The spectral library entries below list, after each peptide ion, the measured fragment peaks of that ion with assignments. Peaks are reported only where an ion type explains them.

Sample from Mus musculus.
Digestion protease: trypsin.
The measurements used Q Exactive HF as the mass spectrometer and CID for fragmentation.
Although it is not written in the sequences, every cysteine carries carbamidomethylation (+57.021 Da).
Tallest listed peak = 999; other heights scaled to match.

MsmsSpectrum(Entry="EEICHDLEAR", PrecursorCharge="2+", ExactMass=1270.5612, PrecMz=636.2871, mass_to_charge=[246.158, 259.093, 370.689, 372.179, 375.200, 413.123, 488.283, 526.208, 532.206, 562.762, 603.311, 651.260, 669.264, 740.370, 766.279, 784.292, 879.365, 882.386, 883.372, 900.398, 1008.408, 1013.482, 1026.419, 1142.536, 1271.567], h=[20, 33, 12, 18, 25, 17, 74, 15, 18, 19, 188, 13, 27, 269, 23, 45, 13, 16, 28, 420, 20, 227, 53, 62, 999], label=["y2", "b2", "y6^2", "b3", "y3", "internal CHD", "y4", "internal ICHD", "b4", "y9-H2O^2", "y5", "b5-H2O", "b5", "y6", "b6-H2O", "b6", "b7-H2O", "y7-H2O", "y7-NH3", "y7", "b8-H2O", "y8", "b8", "y9", "parent"])
Chance of being right: 99%

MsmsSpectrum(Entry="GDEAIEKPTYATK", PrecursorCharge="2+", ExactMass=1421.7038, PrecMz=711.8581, mass_to_charge=[302.099, 314.169, 319.197, 327.205, 355.125, 373.134, 404.738, 482.267, 552.309, 615.266, 625.839, 662.346, 680.361, 702.857, 743.356, 808.453, 937.504, 1050.582, 1104.528, 1105.524, 1121.616, 1175.570, 1232.649, 1276.600, 1422.711], h=[30, 33, 22, 10, 20, 115, 12, 17, 10, 42, 131, 67, 224, 67, 10, 135, 175, 72, 15, 16, 94, 16, 43, 29, 999], label=["b3", "internal EAI", "y3", "internal KPT", "b4-H2O", "b4", "y7^2", "y4", "y10-H2O^2", "b6", "y11^2", "y6-H2O", "y6", "parent-H2O^2", "b7", "y7", "y8", "y9", "b10", "b10 M+1", "y10", "b11", "y11-H2O", "b12", "parent"])
Chance of being right: 99%